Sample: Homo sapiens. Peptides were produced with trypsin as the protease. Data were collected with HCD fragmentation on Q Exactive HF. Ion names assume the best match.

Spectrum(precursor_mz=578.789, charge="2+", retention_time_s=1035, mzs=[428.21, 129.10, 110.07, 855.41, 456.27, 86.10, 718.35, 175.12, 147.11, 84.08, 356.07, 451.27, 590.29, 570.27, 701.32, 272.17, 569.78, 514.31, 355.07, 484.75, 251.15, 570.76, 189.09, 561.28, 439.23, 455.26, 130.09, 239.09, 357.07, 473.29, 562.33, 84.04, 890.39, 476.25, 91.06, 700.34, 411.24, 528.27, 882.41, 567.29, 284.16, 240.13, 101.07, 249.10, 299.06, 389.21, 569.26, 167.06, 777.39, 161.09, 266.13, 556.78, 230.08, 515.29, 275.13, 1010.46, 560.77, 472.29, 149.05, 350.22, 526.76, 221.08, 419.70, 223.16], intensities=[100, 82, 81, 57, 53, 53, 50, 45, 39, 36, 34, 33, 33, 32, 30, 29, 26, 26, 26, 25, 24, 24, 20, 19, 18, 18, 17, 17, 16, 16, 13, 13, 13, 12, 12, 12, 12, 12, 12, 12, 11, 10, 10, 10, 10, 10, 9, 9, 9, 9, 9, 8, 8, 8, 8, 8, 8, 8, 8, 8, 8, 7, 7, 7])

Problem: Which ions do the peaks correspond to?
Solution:
| m/z | ion |
|---|---|
| 147.11 | y1 +K |
| 389.21 | y4 +GGQ |
| 476.25 | y5 +S |
| 590.29 | y6 +N |
| 718.35 | y7 +Q |
| 855.41 | y8 +H |
| 428.21 | y8^2 |
| 484.75 | y9^2 +I |
| 528.27 | y10^2 +S |
| 189.09 | b2 +TS |
| 439.23 | b4 +IH |
| 567.29 | b5 +Q |
| 882.41 | b9 |
| 1010.46 | b10 +Q |
| 129.10 | y1-H2O |
| 130.09 | y1-NH3 |
| 700.34 | y7-H2O |
| 701.32 | y7-NH3 |
| 419.70 | y8-NH3^2 |
| 284.16 | b3-H2O |
| 161.09 | a2 |
| 411.24 | a4 |
| 569.78 | precursor-H2O^2 |
| 570.27 | precursor-NH3^2 |
| 223.16 | int. IH-CO |
| 251.15 | int. IH |
| 266.13 | int. HQ |
| 84.04 | immonium Q-NH3 |
| 84.08 | immonium K-NH3 |
| 86.10 | immonium L/I |
| 101.07 | immonium Q |
| 110.07 | immonium H |

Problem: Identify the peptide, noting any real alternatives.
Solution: TSIHQNSGGQK - very high, 99%

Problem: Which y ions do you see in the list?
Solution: y1, y4, y5, y6, y7, y8, y9 and y10.

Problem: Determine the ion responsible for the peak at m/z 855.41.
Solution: m/z 855.41 is identified as y8, representing the last 8 residues (HQNSGGQK), charge 1+.

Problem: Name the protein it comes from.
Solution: Sentrin-specific protease 6 (SENP6, Q9GZR1), residues 254 to 264.

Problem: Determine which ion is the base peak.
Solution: Ion y8^2 is the peak at m/z 428.21: the last 8 residues (HQNSGGQK), charge 2+.